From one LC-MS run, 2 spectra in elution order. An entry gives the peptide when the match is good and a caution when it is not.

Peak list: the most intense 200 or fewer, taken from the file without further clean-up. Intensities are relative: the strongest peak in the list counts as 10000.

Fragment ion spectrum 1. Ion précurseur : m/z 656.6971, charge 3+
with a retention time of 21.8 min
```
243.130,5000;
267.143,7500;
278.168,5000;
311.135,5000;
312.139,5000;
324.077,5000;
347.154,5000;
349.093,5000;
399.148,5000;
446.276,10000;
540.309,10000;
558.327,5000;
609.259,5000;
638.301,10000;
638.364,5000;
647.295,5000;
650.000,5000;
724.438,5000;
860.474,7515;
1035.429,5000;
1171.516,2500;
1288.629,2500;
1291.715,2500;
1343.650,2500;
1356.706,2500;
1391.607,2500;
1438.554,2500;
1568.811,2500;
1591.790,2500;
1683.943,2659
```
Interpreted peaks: no ion series assigned
Sequence: no reliable match

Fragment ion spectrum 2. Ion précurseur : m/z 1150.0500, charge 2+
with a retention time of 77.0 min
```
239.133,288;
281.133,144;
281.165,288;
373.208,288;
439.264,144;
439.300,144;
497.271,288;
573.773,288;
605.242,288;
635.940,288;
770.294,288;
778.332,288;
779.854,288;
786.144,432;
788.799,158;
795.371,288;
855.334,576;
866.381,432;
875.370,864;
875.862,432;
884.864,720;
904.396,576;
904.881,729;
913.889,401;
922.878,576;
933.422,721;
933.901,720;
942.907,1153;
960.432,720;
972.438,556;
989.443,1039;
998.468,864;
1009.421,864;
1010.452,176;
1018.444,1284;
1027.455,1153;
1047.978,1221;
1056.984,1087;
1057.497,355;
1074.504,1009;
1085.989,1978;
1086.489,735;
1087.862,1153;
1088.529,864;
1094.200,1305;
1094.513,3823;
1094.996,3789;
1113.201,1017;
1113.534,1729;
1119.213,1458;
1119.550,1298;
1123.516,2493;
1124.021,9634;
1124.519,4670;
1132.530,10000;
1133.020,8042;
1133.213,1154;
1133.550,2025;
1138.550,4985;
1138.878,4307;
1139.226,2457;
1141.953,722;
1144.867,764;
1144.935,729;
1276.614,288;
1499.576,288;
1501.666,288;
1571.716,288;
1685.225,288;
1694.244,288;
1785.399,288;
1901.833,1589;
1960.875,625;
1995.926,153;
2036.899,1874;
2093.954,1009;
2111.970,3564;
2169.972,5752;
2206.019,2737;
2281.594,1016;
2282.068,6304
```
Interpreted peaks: no ion series assigned
Sequence: unidentified

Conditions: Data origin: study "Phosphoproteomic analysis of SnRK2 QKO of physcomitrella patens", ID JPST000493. The sample was digested using trypsin. MS used: TripleTOF 5600.